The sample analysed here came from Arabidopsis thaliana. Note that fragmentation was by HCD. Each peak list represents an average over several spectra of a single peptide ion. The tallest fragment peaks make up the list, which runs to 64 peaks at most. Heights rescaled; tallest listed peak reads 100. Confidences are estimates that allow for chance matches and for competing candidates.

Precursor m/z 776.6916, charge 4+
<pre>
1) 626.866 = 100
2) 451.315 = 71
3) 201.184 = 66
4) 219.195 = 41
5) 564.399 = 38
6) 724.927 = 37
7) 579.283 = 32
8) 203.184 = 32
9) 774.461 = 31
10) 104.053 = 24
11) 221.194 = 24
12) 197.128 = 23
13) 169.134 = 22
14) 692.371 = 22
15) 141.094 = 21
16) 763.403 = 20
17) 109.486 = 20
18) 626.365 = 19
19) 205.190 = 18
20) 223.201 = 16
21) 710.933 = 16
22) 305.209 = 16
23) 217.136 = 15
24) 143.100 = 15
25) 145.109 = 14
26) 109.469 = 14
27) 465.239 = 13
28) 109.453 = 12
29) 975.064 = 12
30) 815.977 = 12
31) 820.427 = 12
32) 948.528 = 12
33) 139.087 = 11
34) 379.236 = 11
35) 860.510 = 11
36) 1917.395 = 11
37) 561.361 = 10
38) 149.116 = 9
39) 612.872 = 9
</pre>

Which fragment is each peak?
Imm-M (104.05); internal PV-CO (169.13); internal PV (197.13); cleaved tag (305.21); y1 (451.32); b1 (465.24); internal AGK[+304.2054] (561.36); y2 (564.40); b2 (579.28); b6²⁺ (626.87); b3 (692.37); b8²⁺ (724.93); b4 (763.40); b9²⁺ (774.46); b10-H2O²⁺ (815.98); b5 (820.43); b11²⁺ (860.51); b13²⁺ (975.06)

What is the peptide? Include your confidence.
- [+304.2054]-C[+57.0215]NLAGK[+304.2054]PVVTATQMLESMIK[+304.2054] (firm, 99%)